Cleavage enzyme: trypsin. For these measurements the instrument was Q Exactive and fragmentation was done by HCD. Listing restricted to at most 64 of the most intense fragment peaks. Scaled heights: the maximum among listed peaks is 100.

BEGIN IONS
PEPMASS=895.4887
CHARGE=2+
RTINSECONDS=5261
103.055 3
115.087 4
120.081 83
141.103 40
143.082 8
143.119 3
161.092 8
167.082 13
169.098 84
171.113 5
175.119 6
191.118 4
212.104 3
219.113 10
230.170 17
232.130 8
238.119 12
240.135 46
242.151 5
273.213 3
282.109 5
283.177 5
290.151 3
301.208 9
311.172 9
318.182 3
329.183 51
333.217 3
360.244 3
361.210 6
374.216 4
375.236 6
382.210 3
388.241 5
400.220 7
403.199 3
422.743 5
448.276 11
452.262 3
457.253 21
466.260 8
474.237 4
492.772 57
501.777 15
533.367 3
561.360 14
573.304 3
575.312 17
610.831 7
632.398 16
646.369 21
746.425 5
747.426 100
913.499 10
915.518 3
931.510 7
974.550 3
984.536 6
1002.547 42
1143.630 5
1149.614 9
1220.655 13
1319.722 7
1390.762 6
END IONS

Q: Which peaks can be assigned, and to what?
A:
120.081 Imm-F
141.103 internal-AP-CO
143.082 y2-H2O
143.119 internal-AV-CO
161.092 y2
169.098 internal-AP
171.113 internal-AV
191.118 internal-AF-CO
219.113 internal-AF
230.170 cleaved tag
232.130 y3
240.135 internal-AAP
242.151 internal-AVA
273.213 a1
290.151 internal-AFA
301.208 b1
311.172 y4-H2O
318.182 internal-FAV
329.183 y4
400.220 y5
403.199 internal-PSAF
448.276 b2
474.237 internal-PSAFA
533.367 a3
561.360 b3
573.304 internal-PSAFAV
632.398 b4
747.426 b5
913.499 b7-H2O
931.510 b7
974.550 a8
984.536 b8-H2O
1002.547 b8
1149.614 b9
1220.655 b10
1319.722 b11
1390.762 b12

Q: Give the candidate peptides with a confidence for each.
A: [+229.1629]-AFLADPSAFAVAAPAAA, almost certain

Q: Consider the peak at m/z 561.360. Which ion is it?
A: The m/z 561.360 peak is b3, meaning the first 3 residues (AFL), charge 1+.

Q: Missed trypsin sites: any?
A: There are none.